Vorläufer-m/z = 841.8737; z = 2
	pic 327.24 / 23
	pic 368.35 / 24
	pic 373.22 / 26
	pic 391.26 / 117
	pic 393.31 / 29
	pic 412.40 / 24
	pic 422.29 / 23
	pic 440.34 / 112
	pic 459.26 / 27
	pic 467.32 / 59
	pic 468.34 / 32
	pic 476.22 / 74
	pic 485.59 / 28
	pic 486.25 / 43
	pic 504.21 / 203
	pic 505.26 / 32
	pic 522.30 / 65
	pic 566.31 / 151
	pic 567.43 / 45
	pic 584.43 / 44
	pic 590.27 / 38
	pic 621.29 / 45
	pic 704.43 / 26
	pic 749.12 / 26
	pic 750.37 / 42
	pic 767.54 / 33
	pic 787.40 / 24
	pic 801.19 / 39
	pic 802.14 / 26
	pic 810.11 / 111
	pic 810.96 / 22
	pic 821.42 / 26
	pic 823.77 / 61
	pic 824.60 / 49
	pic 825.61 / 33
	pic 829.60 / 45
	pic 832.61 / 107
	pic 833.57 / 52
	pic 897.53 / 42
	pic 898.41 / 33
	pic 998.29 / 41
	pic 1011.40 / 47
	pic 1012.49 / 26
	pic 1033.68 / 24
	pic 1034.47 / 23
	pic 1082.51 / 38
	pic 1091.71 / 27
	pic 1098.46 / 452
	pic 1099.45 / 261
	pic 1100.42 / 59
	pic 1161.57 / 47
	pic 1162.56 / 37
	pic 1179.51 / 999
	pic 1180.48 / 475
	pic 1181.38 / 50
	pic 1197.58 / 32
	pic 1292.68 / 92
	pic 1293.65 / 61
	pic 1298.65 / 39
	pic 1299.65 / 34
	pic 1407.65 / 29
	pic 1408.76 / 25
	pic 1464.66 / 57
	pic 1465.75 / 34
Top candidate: M(ox)AGDLPANFEVEMDK
Confidence: 99%
Elemental formula: C71H111N17O26S2 | Monoisotopic mass: 1681.7328 Da | Mass error: +0.1 ppm | Share of listed intensity explained: 56% | Backbone bonds with an ion: 11 of 14 | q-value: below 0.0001 | Observed mass: 1681.733 Da | Order not fixed by the main ion series: M1-A2, M13-K15
Fragment assignments: 373.22 is b4-H2O, 391.26 is b4, 393.31 is y3, 440.34 is y7-H2O²⁺, 476.22 is a5, 486.25 is b5-H2O, 504.21 is b5, 522.30 is y4, 590.27 is y10²⁺, 621.29 is y5, 704.43 is y12²⁺, 750.37 is y6, 832.61 is p-H2O²⁺, 897.53 is y7, 1011.40 is y8, 1012.49 is y8 iso1, 1082.51 is y9, 1179.51 is y10, 1180.48 is y10 iso1, 1292.68 is y11, 1293.65 is y11 iso1, 1407.65 is y12, 1408.76 is y12 iso1, 1464.66 is y13, 1465.75 is y13 iso1

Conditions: The study covers Bathymodiolus thermophilus and Bathymodiolus azoricus. Sample conditions: material: gill tissue. The proteins were cleaved with trypsin. Fragment tolerance: 0.5 m/z.